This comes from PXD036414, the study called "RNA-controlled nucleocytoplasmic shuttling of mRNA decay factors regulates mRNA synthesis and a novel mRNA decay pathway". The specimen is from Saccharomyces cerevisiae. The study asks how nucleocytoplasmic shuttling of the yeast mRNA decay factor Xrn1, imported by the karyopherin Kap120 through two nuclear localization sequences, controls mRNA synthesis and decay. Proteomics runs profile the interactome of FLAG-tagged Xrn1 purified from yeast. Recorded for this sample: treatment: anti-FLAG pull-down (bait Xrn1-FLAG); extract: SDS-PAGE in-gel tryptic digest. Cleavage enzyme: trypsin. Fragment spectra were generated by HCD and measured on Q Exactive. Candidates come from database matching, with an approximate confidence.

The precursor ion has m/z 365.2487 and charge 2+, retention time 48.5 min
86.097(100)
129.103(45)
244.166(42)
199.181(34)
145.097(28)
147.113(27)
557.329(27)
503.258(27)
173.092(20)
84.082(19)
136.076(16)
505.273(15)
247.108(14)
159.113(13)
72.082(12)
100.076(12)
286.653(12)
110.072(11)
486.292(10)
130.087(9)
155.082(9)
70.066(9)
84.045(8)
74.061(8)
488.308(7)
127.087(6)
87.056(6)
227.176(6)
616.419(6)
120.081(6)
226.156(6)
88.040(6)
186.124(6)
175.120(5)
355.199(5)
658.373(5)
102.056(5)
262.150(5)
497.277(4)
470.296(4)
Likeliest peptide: VSLAVLK (possible) or VLSVAIK (possible)
More than one peptide fits the precursor and some of the fragments.
Measured neutral mass: 728.483 Da
Peaks accounted for for the first candidate: 72.082 = imm V; 84.082 = imm K-NH3; 86.097 = imm L/I; 129.103 = y1-H2O; 130.087 = y1-NH3; 147.113 = y1; 159.113 = a2; 470.296 = b5